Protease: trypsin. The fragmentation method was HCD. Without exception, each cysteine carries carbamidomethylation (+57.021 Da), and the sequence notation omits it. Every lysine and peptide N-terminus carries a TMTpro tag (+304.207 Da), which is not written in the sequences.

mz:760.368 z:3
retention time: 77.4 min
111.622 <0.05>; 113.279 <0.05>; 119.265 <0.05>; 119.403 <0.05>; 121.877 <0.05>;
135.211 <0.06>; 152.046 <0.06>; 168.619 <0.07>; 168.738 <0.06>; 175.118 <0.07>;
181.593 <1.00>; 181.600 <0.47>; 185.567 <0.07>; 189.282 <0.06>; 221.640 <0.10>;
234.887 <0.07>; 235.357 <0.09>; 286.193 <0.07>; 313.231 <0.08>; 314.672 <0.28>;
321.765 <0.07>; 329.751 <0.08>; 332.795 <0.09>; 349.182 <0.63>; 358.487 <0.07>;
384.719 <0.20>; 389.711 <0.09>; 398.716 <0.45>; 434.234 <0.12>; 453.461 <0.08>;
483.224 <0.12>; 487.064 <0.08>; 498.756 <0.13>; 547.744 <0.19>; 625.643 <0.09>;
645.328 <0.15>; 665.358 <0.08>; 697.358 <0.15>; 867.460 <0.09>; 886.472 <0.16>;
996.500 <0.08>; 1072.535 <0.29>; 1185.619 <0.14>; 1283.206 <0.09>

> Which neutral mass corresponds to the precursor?
2278.082 Da = 3 × (m/z − 1.00728).

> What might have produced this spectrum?
HADS(+79.97)VAELGEQIDNLQR 0.99

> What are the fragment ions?
175.118 y1, 221.640 b1^2, 314.672 b3^2, 349.182 b4-H3PO4^2, 398.716 b5-H3PO4^2, 434.234 b6-H3PO4^2, 483.224 b6^2, 498.756 b7-H3PO4^2, 547.744 b7^2, 645.328 y5, 697.358 b4-H3PO4, 867.460 b6-H3PO4, 886.472 y7, 996.500 b7-H3PO4, 1072.535 y9, 1185.619 y10

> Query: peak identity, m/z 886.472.
The peak at m/z 886.472 is y7: the last 7 residues (QIDNLQR), charge 1+.

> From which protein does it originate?
Myosin-2 (Myh2, G3UW82), residues 1203 to 1219 (not unique: other genes encoding it, 5).